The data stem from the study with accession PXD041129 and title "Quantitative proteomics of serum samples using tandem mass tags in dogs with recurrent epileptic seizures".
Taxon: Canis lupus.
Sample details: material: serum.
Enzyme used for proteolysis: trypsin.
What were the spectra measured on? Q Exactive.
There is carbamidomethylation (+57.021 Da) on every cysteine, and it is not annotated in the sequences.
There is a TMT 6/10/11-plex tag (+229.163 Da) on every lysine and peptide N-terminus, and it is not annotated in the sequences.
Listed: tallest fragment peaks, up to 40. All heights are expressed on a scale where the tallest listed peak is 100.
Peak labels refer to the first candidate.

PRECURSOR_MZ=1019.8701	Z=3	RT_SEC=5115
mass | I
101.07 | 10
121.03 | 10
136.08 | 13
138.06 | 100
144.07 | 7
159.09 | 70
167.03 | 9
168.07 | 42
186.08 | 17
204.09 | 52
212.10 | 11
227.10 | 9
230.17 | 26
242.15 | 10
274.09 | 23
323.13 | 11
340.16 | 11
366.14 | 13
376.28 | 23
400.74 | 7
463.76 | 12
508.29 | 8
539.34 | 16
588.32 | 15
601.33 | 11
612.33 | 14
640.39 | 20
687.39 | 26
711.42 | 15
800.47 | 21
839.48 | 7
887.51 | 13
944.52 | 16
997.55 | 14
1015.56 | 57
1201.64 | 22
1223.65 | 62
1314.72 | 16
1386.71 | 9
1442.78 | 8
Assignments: 101.07 [immonium Q]; 136.08 [immonium Y]; 159.09 [immonium W]; 227.10 [internal PE]; 230.17 [whole tag]; 242.15 [internal LQ]; 376.28 [y1]; 539.34 [y2]; 588.32 [b3]; 612.33 [y9(2+)]; 640.39 [y3]; 687.39 [b4]; 711.42 [y4]; 800.47 [b5]; 839.48 [y5]; 887.51 [b6]; 944.52 [b7]; 997.55 [y7]; 1015.56 [b8]; 1201.64 [b9]; 1223.65 [y9]; 1314.72 [b10]; 1386.71 [y10]; 1442.78 [b11]
Putative peptide: ETQVLSGAWLQQTYPEGTQATYK
Certainty: 0.99
Elemental formula: C132[13C]8H215N31[15N]2O43
Precursor mass error: +0.8 ppm
Explained intensity: 60%
Bonds covered: 17 of 22
Protein: Complement factor H (CFH, A0A8C0S2A6)
Location: 29-51
Taxon: Canis lupus
Order not shown by the fragments: E1-Q3, Q12-T13, P15-E16, G17-T18